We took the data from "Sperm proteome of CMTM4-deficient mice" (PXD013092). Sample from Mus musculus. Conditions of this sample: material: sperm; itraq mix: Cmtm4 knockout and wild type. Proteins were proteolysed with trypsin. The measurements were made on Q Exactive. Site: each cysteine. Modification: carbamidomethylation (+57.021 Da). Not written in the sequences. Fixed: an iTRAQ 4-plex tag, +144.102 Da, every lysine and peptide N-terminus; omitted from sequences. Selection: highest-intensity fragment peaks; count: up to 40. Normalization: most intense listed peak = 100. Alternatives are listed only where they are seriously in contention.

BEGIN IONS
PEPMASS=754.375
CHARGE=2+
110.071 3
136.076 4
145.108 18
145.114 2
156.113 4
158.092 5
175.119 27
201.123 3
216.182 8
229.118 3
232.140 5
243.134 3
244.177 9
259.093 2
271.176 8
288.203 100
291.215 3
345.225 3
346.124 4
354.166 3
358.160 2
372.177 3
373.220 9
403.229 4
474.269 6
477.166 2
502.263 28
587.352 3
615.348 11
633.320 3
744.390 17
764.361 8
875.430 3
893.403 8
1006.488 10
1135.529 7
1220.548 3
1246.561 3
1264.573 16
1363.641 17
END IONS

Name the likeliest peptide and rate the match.
VEELEMTEDIR
Confidence: 99%

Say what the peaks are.
ion	m/z
cleaved tag	145.108
y1-NH3	158.092
y1	175.119
internal-DI-CO	201.123
a1	216.182
internal-DI	229.118
internal-EL	243.134
b1	244.177
internal-EE	259.093
y2-NH3	271.176
y2	288.203
a2	345.225
internal-TED	346.124
internal-EEL-H2O	354.166
internal-EDI	358.160
internal-EEL	372.177
b2	373.220
y3	403.229
a3	474.269
internal-MTED	477.166
b3	502.263
a4	587.352
b4	615.348
y5	633.320
b5	744.390
y6	764.361
b6	875.430
y7	893.403
y8	1006.488
y9	1135.529
b9	1220.548
y10-H2O	1246.561
y10	1264.573